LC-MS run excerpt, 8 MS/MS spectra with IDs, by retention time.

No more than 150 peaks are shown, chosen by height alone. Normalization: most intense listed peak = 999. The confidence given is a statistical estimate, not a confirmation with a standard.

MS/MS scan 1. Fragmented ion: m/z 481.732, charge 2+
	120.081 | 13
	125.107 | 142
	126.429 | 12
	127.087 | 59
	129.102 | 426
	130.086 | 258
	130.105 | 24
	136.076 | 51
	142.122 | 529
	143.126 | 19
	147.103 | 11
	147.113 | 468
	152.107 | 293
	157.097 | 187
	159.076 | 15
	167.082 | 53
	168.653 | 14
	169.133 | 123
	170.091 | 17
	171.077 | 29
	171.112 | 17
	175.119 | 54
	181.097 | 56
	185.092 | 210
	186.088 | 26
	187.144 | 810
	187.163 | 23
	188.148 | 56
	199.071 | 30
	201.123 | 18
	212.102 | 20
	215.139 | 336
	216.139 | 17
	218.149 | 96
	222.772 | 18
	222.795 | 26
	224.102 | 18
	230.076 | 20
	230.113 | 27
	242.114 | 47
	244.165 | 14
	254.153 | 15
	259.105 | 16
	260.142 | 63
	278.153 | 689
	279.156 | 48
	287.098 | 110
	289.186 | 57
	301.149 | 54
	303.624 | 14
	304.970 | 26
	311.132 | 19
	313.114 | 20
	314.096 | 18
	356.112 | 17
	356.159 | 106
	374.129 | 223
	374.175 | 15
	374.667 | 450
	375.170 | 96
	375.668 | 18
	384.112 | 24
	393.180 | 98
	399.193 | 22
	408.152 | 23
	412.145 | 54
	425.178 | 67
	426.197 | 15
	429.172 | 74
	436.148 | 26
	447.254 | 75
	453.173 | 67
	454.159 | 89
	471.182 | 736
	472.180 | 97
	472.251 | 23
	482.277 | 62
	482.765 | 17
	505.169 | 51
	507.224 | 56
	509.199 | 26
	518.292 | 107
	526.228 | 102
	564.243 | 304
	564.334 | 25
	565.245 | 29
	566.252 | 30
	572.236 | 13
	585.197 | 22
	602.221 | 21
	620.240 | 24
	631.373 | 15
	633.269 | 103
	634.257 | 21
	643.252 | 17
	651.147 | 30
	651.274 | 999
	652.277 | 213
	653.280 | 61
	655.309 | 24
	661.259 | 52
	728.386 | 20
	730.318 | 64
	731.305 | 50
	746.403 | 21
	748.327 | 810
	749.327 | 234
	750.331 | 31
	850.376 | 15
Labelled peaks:
129.102  y1-H2O
130.086  y1-NH3
130.105  y1-H2O 13C
147.113  y1
157.097  internal PS-CO
167.082  internal PS-H2O
185.092  internal PS
187.144  a2
188.148  a2 13C
215.139  b2
224.102  internal PSG-H2O
230.076  internal ND
242.114  internal PSG
259.105  internal SGN
260.142  y2-H2O
278.153  y2
279.156  y2 13C
287.098  internal GND
374.129  internal SGND
374.667  y7^2
375.170  y3-H2O
393.180  y3
471.182  internal PSGND
507.224  y4
564.243  y5
565.245  y5 13C
602.221  internal PSGNDM
633.269  y6-H2O
651.274  y6
652.277  y6 13C
653.280  y6 13C2
730.318  y7-H2O
731.305  y7-NH3
748.327  y7
749.327  y7 13C
750.331  y7 13C2
Sequence: LTPSGNDMK - very strong
Modifications: none
Bond coverage: 7 of 8
Protein: Intermembrane lipid transfer protein VPS13A (Vps13a, Q5H8C4)

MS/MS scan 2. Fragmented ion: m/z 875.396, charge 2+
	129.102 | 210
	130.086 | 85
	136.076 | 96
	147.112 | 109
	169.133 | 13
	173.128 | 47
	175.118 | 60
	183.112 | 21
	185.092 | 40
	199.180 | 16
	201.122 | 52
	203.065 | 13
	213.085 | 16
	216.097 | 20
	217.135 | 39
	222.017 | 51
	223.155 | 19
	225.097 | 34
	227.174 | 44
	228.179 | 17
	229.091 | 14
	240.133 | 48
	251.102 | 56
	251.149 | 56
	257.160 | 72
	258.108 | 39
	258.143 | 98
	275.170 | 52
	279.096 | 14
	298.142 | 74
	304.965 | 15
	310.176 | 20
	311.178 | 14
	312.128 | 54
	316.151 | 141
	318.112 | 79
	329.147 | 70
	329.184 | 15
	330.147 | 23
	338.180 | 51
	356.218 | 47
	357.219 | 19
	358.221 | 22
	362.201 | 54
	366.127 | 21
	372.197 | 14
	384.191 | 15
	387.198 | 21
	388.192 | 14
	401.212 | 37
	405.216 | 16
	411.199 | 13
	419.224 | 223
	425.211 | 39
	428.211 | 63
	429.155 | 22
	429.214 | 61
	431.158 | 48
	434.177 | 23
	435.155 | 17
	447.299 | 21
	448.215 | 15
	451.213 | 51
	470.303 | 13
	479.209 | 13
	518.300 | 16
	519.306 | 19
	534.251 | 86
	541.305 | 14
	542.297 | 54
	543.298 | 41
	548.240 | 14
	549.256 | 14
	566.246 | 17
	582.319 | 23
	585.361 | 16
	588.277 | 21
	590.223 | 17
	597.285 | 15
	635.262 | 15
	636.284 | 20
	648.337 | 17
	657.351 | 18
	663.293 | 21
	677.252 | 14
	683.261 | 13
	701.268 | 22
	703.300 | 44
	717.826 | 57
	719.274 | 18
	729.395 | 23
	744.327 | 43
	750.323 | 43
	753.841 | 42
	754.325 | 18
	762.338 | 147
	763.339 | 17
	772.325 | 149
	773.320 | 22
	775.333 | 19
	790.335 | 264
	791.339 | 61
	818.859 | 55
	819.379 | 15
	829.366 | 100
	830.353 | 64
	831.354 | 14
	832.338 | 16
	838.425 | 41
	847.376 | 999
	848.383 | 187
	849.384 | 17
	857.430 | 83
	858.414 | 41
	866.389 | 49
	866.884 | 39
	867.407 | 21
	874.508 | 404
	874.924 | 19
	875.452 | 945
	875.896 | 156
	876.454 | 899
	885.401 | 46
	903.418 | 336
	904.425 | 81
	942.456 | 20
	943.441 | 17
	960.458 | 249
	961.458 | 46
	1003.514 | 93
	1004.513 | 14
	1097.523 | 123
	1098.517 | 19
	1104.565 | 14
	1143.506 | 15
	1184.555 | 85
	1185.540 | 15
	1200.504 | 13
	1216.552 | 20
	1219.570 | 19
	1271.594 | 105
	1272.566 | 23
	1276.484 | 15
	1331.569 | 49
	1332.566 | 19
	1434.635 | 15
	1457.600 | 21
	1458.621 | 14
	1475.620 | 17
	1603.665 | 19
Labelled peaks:
129.102  y1-H2O
130.086  y1-NH3
136.076  immonium Y
147.112  y1
173.128  a2
183.112  b2-H2O
185.092  internal PS
201.122  b2
203.065  internal SD
216.097  internal SQ
223.155  internal HL-CO
225.097  internal SH
251.102  internal YS
251.149  internal HL
257.160  y2-H2O
258.143  y2-NH3
275.170  y2
279.096  internal DY
298.142  b3-H2O
312.128  internal SSH
316.151  b3
338.180  internal SHL
362.201  y3
366.127  internal SDY
401.212  y4-H2O
419.224  y4
425.211  internal SSHL
479.209  b4
534.251  y5
548.240  b5-H2O
549.256  y10^2
566.246  b5
635.262  b6-H2O
636.284  y12^2
663.293  y6
717.826  y13^2
750.323  y7
762.338  a7
763.339  a7 13C
772.325  b7-H2O
775.333  y14^2
790.335  b7
791.339  b7 13C
818.859  y15^2
829.366  y8-H2O
830.353  y8-NH3
831.354  y8-NH3 13C
847.376  y8
848.383  y8 13C
849.384  y8 13C2
866.389  parent-H2O^2
866.884  parent-H2O^2 13C
885.401  b8-H2O
903.418  b8
904.425  b8 13C
942.456  y9-H2O
943.441  y9-NH3
960.458  y9
961.458  y9 13C
1097.523  y10
1098.517  y10 13C
1184.555  y11
1216.552  b11
1271.594  y12
1331.569  b12
1332.566  b12 13C
1434.635  y13
1457.600  b14-H2O
1475.620  b14
1603.665  b15
Sequence: LSDYSSHLPSEDGSQK - very strong
Modifications: none
Bond coverage: 15 of 15
Protein: Outer dynein arm-docking complex subunit 4 (Odad4, Q9D4B2)

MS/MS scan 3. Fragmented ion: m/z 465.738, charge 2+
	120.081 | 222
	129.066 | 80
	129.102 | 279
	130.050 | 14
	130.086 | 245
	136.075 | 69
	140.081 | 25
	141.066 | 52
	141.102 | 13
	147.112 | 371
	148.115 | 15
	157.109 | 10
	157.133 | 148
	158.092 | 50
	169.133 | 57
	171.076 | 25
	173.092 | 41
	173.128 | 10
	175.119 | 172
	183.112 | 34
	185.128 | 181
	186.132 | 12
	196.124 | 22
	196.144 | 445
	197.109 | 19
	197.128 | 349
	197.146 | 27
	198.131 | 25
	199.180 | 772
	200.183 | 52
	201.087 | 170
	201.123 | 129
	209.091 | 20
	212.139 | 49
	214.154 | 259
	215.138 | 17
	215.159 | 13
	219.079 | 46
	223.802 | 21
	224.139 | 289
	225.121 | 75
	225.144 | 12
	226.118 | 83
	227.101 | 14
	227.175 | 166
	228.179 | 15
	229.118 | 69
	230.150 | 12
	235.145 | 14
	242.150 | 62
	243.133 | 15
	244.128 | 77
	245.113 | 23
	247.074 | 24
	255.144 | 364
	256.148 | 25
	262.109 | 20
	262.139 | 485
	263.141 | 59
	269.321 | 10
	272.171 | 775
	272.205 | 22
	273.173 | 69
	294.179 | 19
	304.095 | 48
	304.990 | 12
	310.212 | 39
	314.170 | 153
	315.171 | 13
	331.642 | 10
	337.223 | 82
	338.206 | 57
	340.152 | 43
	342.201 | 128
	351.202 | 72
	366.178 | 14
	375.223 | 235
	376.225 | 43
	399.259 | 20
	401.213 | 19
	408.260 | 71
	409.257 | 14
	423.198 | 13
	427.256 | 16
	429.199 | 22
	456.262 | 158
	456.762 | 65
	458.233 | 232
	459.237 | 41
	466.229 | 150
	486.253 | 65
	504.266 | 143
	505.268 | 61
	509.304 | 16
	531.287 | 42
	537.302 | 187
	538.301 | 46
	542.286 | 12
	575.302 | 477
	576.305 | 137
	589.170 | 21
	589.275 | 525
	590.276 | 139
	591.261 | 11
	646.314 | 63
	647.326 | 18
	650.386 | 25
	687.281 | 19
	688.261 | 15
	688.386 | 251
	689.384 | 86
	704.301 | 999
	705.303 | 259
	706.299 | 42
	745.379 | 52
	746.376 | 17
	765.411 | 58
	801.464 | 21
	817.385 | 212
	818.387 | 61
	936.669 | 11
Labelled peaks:
157.109  y1-H2O
158.092  y1-NH3
175.119  y1
199.180  a2
200.183  a2 13C
227.175  b2
228.179  b2 13C
255.144  y2-NH3
256.148  y2-NH3 13C
272.171  y2
273.173  y2 13C
304.095  internal DMG
342.201  b3
401.213  y3
458.233  y4
459.237  y4 13C
589.275  y5
590.276  y5 13C
687.281  y6-NH3
704.301  y6
705.303  y6 13C
817.385  y7
818.387  y7 13C
Sequence: LLDMGEPR - very strong
Modifications: none
Bond coverage: 7 of 7
Protein: ATP-dependent RNA helicase TDRD9 (Tdrd9, Q14BI7)

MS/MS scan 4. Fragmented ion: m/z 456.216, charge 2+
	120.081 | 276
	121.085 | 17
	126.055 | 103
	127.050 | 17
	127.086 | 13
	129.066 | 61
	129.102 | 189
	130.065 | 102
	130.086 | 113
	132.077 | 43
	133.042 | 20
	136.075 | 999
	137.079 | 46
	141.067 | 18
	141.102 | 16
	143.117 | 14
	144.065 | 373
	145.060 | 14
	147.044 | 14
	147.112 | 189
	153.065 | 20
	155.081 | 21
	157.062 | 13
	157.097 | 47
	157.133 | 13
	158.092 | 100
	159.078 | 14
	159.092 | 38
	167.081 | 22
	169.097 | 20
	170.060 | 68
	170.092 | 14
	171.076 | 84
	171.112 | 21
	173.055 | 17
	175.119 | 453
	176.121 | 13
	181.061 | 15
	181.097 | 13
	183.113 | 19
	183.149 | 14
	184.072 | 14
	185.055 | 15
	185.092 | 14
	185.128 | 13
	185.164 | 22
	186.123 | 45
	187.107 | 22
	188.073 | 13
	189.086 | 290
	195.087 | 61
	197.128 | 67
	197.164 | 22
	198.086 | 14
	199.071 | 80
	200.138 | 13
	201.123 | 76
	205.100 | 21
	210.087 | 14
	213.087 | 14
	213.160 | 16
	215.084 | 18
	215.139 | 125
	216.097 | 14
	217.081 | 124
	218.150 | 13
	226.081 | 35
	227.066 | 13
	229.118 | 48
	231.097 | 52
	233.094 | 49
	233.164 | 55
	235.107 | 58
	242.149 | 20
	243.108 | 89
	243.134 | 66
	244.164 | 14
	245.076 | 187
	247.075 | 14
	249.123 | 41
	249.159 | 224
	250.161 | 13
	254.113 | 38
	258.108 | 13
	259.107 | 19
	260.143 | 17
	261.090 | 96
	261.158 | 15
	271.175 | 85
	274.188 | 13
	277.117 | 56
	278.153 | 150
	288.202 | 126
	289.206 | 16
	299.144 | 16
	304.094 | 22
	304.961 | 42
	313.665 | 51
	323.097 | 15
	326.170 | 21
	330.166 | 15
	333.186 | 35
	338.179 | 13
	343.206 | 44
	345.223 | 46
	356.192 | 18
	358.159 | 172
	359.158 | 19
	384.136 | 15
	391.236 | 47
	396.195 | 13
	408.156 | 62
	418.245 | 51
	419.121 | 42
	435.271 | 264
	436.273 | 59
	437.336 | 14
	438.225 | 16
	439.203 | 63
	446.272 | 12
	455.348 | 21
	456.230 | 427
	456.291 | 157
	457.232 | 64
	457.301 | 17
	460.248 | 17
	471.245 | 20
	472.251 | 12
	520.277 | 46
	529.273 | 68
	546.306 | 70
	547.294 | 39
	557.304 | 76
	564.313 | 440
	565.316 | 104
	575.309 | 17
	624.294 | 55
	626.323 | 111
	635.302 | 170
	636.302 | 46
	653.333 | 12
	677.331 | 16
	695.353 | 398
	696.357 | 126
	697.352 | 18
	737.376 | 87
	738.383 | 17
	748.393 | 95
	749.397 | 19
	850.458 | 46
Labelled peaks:
120.081  immonium F
121.085  immonium F 13C
158.092  y1-NH3
175.119  y1
176.121  y1 13C
189.086  a2
199.071  b2-H2O
217.081  b2
271.175  y2-NH3
288.202  y2
289.206  y2 13C
408.156  internal MEF
418.245  y3-NH3
435.271  y3
436.273  y3 13C
546.306  y4-H2O
564.313  y4
565.316  y4 13C
695.353  y5
696.357  y5 13C
Sequence: DTMEFIR - very strong
Modifications: none
Bond coverage: 5 of 6
Protein: Centriolar coiled-coil protein of 110 kDa (Ccp110, Q7TSH4)

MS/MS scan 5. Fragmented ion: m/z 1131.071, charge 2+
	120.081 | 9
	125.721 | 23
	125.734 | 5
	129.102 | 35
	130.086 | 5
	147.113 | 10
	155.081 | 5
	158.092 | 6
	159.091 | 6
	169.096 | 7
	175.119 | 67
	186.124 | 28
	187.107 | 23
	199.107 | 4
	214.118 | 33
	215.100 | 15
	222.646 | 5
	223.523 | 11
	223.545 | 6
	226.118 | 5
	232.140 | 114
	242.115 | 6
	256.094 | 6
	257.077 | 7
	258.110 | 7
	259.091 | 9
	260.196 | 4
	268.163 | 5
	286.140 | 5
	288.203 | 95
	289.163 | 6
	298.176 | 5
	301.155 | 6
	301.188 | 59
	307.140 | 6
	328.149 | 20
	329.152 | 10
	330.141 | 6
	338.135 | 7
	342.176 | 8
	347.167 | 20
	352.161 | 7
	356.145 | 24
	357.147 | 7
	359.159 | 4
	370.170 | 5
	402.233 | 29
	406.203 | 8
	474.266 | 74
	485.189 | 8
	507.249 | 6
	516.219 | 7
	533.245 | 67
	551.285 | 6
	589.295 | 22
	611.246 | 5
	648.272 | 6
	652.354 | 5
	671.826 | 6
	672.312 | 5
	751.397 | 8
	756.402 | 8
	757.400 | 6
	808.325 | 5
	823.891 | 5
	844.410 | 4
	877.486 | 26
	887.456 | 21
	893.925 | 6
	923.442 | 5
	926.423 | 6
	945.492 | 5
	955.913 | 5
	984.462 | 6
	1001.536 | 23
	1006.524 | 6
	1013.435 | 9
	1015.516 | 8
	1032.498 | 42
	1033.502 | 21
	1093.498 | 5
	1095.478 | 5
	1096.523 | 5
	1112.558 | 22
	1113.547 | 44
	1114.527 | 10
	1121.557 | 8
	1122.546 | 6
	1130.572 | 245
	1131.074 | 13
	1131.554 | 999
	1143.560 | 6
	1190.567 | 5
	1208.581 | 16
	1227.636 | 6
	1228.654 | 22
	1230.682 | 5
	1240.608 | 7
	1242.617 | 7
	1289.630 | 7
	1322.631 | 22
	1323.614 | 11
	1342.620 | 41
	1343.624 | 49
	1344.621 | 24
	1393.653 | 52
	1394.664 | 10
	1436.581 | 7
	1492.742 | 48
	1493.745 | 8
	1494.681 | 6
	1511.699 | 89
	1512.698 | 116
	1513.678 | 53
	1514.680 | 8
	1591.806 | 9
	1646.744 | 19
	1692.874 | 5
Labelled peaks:
129.102  y1-H2O
130.086  y1-NH3
147.113  y1
186.124  y2-H2O
187.107  a2
215.100  b2
301.188  y3
402.233  y4
551.285  b6-H2O
751.397  b8-H2O
877.486  y8
1006.524  y9
1015.516  y20-NH3^2
1121.557  y10
1122.546  parent-NH3^2
1131.074  parent^2
1190.567  y11-H2O
1208.581  y11
1322.631  y12
1393.653  y13
1394.664  y13 13C
1492.742  y14
1493.745  y14 13C
1591.806  y15
1692.874  y16
Sequence: DVLGPSTVVANSDEPQHLTPGK - very strong
Modifications: none
Bond coverage: 13 of 21
Protein: Oxysterol-binding protein-related protein 8 (Osbpl8, B9EJ86)

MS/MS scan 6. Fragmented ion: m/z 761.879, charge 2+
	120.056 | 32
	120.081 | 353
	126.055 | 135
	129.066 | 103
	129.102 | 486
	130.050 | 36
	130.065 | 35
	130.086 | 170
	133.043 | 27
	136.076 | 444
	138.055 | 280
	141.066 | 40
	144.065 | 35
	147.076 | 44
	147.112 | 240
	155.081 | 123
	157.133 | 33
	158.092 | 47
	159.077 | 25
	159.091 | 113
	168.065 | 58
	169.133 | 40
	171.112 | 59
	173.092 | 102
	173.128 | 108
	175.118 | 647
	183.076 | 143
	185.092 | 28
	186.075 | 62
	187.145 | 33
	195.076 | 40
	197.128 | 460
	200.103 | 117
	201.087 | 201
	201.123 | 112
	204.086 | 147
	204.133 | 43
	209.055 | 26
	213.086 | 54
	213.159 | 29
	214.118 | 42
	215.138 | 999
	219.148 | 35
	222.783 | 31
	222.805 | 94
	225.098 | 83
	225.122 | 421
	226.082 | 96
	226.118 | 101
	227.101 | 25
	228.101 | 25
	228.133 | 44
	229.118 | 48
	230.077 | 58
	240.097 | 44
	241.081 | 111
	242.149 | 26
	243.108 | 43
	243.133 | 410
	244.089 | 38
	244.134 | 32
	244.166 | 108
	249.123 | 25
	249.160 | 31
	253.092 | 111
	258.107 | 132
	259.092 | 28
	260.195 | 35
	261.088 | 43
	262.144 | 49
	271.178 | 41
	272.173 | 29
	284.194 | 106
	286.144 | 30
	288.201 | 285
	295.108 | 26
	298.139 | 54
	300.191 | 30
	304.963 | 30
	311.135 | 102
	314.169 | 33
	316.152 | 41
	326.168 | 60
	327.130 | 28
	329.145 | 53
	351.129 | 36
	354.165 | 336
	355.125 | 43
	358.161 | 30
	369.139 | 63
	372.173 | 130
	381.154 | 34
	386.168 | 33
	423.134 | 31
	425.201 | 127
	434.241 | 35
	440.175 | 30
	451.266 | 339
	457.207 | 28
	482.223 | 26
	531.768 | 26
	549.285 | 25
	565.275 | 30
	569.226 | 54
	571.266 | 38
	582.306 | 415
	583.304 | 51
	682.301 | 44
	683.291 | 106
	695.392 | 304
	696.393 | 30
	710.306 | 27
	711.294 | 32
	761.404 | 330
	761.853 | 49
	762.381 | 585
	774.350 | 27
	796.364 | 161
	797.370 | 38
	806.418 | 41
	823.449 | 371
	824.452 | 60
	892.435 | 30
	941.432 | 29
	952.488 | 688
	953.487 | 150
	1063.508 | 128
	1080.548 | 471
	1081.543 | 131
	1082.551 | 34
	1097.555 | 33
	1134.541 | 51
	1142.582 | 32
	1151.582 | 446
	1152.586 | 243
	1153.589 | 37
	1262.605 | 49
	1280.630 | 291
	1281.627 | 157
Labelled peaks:
136.076  immonium Y
158.092  y1-NH3
173.092  internal EA-CO
175.118  y1
183.076  internal EA-H2O
200.103  internal AQ
201.087  internal EA
215.138  a2
225.122  b2-H2O
240.097  internal QE-H2O
242.149  internal QI
243.133  b2
244.134  b2 13C
258.107  internal QE
271.178  y2-NH3
288.201  y2
295.108  internal MY
311.135  internal EAQ-H2O
314.169  internal LEA
329.145  internal EAQ
354.165  b3-H2O
372.173  b3
386.168  internal QEQ
425.201  b4-H2O
434.241  y3-NH3
451.266  y3
531.768  y8-H2O^2
565.275  y4-NH3
571.266  b5
582.306  y4
682.301  b6-H2O
683.291  b6-NH3
695.392  y5
696.393  y5 13C
806.418  y6-NH3
823.449  y6
824.452  y6 13C
952.488  y7
953.487  y7 13C
1063.508  y8-NH3
1080.548  y8
1081.543  y8 13C
1082.551  y8 13C2
1134.541  y9-NH3
1151.582  y9
1152.586  y9 13C
1153.589  y9 13C2
1262.605  y10-H2O
1280.630  y10
1281.627  y10 13C
Sequence: ELEAQEQIMYIR - very strong
Modifications: none
Bond coverage: 10 of 11
Protein: Centrosomal protein of 112 kDa (Cep112, Q5PR68)

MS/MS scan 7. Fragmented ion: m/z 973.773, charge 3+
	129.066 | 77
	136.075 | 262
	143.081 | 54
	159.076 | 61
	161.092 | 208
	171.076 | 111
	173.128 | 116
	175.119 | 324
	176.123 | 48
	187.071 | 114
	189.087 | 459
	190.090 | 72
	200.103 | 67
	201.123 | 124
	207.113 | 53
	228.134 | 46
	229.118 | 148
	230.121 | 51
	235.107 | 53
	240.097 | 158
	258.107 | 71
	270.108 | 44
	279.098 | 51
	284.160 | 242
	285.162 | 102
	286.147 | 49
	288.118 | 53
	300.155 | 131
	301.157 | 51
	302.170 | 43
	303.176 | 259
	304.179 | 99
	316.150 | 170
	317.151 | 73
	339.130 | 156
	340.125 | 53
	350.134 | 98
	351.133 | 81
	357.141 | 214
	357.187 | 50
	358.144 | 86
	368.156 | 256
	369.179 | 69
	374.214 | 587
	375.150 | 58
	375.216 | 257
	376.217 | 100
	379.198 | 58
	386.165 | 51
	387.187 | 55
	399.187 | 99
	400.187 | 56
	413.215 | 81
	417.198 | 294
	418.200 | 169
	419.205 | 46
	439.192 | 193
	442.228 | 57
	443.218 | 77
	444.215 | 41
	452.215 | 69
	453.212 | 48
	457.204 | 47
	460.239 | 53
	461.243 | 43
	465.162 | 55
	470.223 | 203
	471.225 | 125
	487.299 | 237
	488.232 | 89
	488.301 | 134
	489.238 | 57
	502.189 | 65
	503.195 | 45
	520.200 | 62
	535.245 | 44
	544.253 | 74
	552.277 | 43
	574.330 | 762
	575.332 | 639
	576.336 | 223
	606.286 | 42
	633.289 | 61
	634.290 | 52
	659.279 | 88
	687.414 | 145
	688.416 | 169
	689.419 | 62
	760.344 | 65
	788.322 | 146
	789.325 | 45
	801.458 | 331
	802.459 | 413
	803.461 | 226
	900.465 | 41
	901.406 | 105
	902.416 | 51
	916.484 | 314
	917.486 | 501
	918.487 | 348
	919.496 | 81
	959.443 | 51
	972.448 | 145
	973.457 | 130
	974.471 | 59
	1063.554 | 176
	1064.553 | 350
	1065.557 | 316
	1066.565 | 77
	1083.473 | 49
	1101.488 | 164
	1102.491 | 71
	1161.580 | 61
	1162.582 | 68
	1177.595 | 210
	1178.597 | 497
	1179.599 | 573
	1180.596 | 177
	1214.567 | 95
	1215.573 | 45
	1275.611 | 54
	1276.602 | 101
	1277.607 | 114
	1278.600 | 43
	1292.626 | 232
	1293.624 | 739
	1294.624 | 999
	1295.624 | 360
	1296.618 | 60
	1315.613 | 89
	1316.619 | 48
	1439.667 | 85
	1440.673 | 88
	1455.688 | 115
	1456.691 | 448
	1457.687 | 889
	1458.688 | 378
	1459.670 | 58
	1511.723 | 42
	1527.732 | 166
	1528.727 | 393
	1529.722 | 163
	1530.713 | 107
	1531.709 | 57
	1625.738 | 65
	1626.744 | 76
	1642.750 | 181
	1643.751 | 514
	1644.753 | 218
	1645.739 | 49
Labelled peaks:
207.113  y3^2
240.097  b2-H2O
258.107  b2
368.156  b3-H2O
386.165  b3
413.215  y3
439.192  b4-H2O
457.204  b4
544.253  y4
552.277  b5-H2O
659.279  y5
788.322  y6
789.325  y6 13C
901.406  y7
902.416  y7 13C
1083.473  y9-H2O
1101.488  y9
1102.491  y9 13C
1214.567  y10
1215.573  y10 13C
1315.613  y11
1316.619  y11 13C
Sequence: EQQALNLSEC(cam)SQSQTLEAIEDMHEK via the M+1 peak - strong
Modifications: carbamidomethylation on C10
Bond coverage: 11 of 24

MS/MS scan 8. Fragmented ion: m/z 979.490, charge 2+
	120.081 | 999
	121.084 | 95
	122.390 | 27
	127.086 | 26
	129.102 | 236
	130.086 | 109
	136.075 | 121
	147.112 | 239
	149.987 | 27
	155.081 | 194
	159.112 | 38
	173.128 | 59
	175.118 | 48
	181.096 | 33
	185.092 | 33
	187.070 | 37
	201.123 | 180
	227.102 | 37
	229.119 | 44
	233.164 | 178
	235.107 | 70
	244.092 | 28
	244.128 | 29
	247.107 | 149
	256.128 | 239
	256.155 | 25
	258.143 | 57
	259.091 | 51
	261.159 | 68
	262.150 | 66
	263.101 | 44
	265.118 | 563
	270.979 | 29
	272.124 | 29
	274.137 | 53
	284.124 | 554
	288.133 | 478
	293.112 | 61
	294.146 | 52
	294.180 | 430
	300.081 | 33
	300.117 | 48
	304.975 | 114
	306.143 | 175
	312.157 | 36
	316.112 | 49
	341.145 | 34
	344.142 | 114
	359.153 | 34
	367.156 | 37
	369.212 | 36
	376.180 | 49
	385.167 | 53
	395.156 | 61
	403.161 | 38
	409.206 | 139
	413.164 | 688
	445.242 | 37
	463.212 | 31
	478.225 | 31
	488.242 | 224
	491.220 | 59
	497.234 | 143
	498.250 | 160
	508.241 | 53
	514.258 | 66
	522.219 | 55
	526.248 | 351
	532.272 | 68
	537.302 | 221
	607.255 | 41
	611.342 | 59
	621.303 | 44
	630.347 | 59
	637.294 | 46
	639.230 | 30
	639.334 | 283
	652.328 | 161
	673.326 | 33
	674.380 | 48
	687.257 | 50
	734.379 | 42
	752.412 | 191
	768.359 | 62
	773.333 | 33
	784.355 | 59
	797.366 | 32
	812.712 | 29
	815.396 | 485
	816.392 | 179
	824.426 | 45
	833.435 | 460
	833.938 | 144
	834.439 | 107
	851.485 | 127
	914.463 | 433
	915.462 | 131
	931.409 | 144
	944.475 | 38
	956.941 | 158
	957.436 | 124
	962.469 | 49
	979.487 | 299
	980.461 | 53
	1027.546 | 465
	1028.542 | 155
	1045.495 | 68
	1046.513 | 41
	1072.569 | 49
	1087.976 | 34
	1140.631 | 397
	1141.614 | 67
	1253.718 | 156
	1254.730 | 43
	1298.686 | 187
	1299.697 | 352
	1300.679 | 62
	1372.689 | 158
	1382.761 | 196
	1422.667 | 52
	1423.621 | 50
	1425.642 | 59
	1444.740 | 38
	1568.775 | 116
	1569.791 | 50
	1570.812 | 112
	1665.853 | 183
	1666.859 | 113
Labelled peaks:
120.081  immonium F
121.084  immonium F 13C
127.086  internal PG-CO
129.102  y1-H2O
130.086  y1-NH3
136.075  immonium Y
147.112  y1
155.081  internal PG
187.070  internal GE
235.107  internal DF-CO
244.128  internal DK
259.091  internal EE
263.101  internal DF
265.118  a2
284.124  internal PGE
293.112  b2
294.180  y2
316.112  internal GEE
359.153  internal DKD
409.206  y3
413.164  internal PGEE
522.219  internal YDKD
526.248  internal PGEEL
537.302  y4
639.334  internal PGEELL
652.328  y5
687.257  b6-H2O
797.366  y6-H2O
815.396  y6
816.392  y6 13C
824.426  y14-H2O^2
833.435  y14^2
833.938  y14^2 13C
834.439  y14^2 13C2
914.463  y7
915.462  y7 13C
979.487  parent^2
1027.546  y8
1028.542  y8 13C
1140.631  y9
1253.718  y10
1254.730  y10 13C
1382.761  y11
1665.853  y14
1666.859  y14 13C
Sequence: EYPGEELLLVYDKDFK - very strong
Modifications: none
Bond coverage: 12 of 15
Protein: Dynein axonemal intermediate chain 3 (Dnai3, B2RY71)

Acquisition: Sample species: Mus musculus. Sample conditions: material: male germ cells; time: round spermatids; fraction: fraction 1. Digestion protease: trypsin. The peptide ions were fragmented by HCD; the mass spectrometer was Q Exactive HF.